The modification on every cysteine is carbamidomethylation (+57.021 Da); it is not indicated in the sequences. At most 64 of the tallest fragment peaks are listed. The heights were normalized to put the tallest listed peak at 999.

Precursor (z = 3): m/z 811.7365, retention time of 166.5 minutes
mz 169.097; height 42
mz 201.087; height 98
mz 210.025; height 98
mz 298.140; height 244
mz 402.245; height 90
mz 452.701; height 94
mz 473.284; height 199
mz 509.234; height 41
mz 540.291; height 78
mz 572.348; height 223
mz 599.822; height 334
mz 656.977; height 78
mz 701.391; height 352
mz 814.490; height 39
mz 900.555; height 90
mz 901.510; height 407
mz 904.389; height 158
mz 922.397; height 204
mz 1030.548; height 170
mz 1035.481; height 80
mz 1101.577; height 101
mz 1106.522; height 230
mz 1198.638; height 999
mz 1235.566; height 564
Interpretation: EANHPTNASLAEPAESLEVALNR
Confidence in the match: confident, 99%
Not ruled out: none close
Mods: none | Elemental formula: C102H165N31O38 | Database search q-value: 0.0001 | Taxon: Pseudomonas putida | Order not fixed by the main ion series: E1-A2, N3-S9, S16-L17, L21-R23
Identified fragments: int PA at 169.097; b2 at 201.087; int AEP at 298.140; y3 at 402.245; b9-H2O(2+) at 452.701; y4 at 473.284; b10-H2O(2+) at 509.234; y5 at 572.348; y11(2+) at 599.822; y6 at 701.391; y8 at 901.510; b9-H2O at 904.389; b9 at 922.397; y9 at 1030.548; b10 at 1035.481; y10 at 1101.577; b11 at 1106.522; y11 at 1198.638; b12 at 1235.566

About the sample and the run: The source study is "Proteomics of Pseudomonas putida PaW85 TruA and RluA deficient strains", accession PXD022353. Origin (species): Pseudomonas putida KT2440. The sample: strain: PaW85 (KT2440 isogenic); material: whole cells; genotype: truA deletion; medium: M9 glucose + casamino acids; time: mid-log phase. enzyme=trypsin. Instrument: LTQ Orbitrap XL.